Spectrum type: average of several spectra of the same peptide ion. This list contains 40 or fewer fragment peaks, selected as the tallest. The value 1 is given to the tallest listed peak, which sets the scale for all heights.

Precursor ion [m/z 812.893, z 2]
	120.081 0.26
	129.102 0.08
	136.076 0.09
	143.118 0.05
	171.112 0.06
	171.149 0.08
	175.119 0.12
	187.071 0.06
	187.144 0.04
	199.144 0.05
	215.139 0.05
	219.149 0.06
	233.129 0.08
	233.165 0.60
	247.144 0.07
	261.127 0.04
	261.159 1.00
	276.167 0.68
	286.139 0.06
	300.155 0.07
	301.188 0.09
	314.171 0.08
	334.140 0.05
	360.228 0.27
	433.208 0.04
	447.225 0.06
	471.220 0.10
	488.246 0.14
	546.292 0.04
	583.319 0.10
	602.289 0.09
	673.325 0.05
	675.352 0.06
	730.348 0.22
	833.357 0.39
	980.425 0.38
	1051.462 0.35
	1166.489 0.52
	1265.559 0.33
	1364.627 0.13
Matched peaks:
175.119 y1 +R
276.167 y2 +T
488.246 y4 +PD
602.289 y5 +N
673.325 y6 +A
730.348 y7 +G
833.357 y8 +C
980.425 y9 +F
1051.462 y10 +A
1166.489 y11 +D
1265.559 y12 +V
1364.627 y13 +V
261.159 b2 +LF
360.228 b3 +V
471.220 y4-NH3
233.165 a2
171.149 internal VV-CO
187.071 internal DA
199.144 internal VV
219.149 internal FV-CO
247.144 internal FV
286.139 internal VDA
314.171 internal VVD
334.140 internal DAF
433.208 internal VDAF
120.081 F immonium
Proposed peptide: LFVVDAFCGANPDTR 99%
PTMs: none
Molecular formula: C72H109N19O22S
Share of listed intensity explained: 87%
Bond coverage: 12 of 14
Protein: Phosphoenolpyruvate carboxykinase (ATP) (pckA, P22259)
Organism: Escherichia coli

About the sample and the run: Species of origin: Escherichia coli. How were the ions fragmented? By HCD.